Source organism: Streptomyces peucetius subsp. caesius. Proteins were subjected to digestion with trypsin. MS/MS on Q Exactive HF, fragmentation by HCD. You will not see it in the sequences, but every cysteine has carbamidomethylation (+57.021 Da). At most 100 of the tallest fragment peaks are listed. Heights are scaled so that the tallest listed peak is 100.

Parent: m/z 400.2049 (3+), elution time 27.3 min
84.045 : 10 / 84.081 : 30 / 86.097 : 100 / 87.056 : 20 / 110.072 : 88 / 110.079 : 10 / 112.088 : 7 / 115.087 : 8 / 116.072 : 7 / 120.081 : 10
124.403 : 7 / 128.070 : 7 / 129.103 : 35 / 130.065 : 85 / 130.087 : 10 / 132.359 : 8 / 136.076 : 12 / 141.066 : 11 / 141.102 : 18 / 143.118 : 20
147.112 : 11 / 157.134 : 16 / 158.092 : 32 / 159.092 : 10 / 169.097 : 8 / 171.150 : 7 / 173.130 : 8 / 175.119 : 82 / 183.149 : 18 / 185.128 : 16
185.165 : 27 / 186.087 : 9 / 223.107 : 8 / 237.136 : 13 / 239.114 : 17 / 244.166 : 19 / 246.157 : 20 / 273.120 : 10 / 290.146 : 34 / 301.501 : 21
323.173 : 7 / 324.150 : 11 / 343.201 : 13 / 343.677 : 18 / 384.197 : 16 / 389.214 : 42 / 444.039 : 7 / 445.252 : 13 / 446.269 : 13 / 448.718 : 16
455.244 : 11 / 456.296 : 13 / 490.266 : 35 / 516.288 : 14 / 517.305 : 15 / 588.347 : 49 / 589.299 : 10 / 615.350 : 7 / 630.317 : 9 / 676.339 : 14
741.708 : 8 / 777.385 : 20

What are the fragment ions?
175.119 y1+ +R | 290.146 y2+ +D | 389.214 y3+ +V | 490.266 y4+ +T | 676.339 y5+ +W | 777.385 y6+ +T | 186.087 b2+ +NA | 273.120 y2-NH3+ | 448.718 y7-H2O++ | 87.056 a1+ | 158.092 a2+ | 110.072 imm H | 112.088 imm R-NH3 | 159.092 imm W

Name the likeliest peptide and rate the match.
1. NAVHTWTVDR (very high)

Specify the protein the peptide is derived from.
Bifunctional uridylyltransferase/uridylyl-removing enzyme (glnD, A0ABY6ID73), residues 430 to 439.

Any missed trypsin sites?
None present.

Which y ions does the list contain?
y1, y2, y3, y4, y5 and y6.

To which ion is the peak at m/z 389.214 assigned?
m/z 389.214 is labelled y3+, which refers to the last 3 residues (VDR), charge 1+.